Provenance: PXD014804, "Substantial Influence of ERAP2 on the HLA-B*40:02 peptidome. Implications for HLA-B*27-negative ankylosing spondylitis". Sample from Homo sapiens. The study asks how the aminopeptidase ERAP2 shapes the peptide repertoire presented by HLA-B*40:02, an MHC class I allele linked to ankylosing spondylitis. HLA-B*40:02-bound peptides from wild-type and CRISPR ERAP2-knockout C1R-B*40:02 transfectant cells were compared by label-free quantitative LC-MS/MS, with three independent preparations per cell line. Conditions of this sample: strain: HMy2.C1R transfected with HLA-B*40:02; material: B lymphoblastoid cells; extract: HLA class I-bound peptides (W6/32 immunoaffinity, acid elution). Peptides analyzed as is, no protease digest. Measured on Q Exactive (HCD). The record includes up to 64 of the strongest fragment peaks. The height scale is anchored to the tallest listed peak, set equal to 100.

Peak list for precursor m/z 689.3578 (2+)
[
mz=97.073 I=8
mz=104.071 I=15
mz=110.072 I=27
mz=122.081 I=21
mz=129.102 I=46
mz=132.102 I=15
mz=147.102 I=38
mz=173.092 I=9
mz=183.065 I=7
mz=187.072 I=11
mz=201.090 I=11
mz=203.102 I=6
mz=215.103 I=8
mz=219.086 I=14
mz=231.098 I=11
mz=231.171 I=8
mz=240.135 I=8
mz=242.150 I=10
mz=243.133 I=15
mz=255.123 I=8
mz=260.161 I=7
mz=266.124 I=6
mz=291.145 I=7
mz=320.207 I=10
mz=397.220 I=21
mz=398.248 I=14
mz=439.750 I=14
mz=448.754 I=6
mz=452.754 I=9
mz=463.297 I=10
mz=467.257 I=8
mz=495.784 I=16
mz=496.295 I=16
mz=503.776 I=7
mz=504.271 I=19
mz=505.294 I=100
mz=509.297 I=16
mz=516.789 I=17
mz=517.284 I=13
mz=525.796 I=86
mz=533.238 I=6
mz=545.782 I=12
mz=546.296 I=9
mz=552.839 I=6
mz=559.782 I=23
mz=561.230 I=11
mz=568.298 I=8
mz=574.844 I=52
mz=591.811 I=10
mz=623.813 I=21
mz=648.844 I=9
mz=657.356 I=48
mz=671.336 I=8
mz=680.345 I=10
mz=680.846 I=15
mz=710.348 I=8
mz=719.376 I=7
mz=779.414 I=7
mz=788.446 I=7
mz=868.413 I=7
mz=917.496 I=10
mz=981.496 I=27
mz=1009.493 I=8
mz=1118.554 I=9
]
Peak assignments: 132.102 is y1+ +L; 260.161 is y2+ +Q; 397.220 is y3+ +H; 868.413 is b7+; 981.496 is b8+ +L; 1118.554 is b9+ +H; 559.782 is b9++; 623.813 is b10++ +Q; 242.150 is y2-H2O+; 243.133 is y2-NH3+; 917.496 is b8-CH4SO+; 657.356 is prec-CH4SO++; 680.846 is prec-NH3++; 110.072 is immonium H
Sequences that fit:
#1 REHM[+15.9949]GQLLHQL 0.90
PTMs: oxidation on M4
Calculated mass: 1376.6983 Da
Matched intensity: 25%
Bonds covered: 4 of 10
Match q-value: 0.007
Precursor neutral mass: 1376.701 Da